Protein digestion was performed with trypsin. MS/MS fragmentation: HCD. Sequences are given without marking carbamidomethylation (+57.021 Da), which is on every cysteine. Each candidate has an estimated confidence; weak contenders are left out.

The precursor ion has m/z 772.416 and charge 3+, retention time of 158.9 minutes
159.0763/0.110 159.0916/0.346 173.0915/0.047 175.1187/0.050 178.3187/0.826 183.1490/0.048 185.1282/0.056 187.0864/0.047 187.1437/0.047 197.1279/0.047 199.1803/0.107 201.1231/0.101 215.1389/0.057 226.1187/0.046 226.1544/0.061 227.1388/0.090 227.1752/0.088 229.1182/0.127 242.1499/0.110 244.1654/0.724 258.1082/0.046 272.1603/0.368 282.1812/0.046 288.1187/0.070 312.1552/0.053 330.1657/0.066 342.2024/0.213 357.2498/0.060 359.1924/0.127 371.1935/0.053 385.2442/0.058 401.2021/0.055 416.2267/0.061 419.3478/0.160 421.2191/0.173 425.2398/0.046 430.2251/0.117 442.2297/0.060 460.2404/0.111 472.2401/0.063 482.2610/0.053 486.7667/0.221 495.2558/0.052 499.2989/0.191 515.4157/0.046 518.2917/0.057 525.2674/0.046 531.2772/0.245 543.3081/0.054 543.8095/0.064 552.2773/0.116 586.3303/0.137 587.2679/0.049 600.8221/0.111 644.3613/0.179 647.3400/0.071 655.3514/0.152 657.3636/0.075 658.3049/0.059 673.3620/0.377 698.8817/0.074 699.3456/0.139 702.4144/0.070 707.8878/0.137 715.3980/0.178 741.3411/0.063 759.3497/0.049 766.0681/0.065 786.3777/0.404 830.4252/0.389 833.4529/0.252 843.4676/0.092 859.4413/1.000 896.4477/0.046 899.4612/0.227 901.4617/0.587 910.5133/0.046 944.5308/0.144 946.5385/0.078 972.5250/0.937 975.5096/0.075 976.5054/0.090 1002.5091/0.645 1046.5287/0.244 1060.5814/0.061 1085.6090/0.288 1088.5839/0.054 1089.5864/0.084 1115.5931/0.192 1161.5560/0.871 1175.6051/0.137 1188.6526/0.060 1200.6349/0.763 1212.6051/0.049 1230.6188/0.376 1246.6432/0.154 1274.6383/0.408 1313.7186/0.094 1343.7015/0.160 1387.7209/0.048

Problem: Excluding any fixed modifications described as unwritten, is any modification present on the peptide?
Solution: No modifications to list.

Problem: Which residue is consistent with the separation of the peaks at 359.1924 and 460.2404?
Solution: Observed 101.0480, residue mass 101.0477, matched to threonine (T).

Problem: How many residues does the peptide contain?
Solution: Its length is 22 residues.

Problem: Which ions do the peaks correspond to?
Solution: 859.44 is b8 | 972.53 is b9 | 1200.63 is b11 | 244.17 is y2 | 1002.51 is y10 | 901.46 is y9 | 830.43 is y8 | 673.36 is b7 | 1230.62 is y12 | 159.09 is imm(W) | 1085.61 is b10 | 531.28 is y5 | 486.77 is b9(2+) | 342.20 is internal LLD | 1115.59 is y11 | 499.30 is b5 | 644.36 is y6 | 715.40 is y7 | 421.22 is b8-H2O(2+) | 1343.70 is y13 | 655.35 is b7-H2O | 944.53 is a9 | 707.89 is b13(2+) | 586.33 is b6 | 229.12 is internal LD | 359.19 is y3 | 430.23 is b8(2+) | 600.82 is b11(2+) | 460.24 is y4 | 199.18 is internal LL-CO | 201.12 is internal LD-CO | 1313.72 is b12 | 227.14 is y2-NH3 | 227.18 is internal LL | 657.36 is b12(2+) | 698.88 is b13-H2O(2+) | 288.12 is internal TAD | 330.17 is internal DLT | 543.81 is b10(2+) M+1 | 226.15 is y2-H2O | 442.23 is y4-H2O | 215.14 is internal LT | 185.13 is internal AL | 401.20 is internal DLTA | 543.31 is b10(2+) | 312.16 is internal DLT-H2O | 371.19 is internal ADAL | 1212.61 is y12-H2O | 197.13 is internal LT-H2O | 187.14 is internal LT-CO | 173.09 is internal TA | 258.11 is internal ADA

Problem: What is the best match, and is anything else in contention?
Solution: RGSVVSSWLLDLTADALATDPK
Reliability: 99%
Other candidates: none found
Likely interfering peptide: SALIDFLSFGSFNK [z=2] - 159.08 is b2 | 272.16 is b3 | 385.24 is b4 | 495.26 is y4 | 552.28 is y5 | 647.34 is b6 | 699.35 is y6 | 786.38 is y7 | 899.46 is y8 | 1046.53 is y9 | 1161.56 is y10 | 1274.64 is y11 | 1387.72 is y12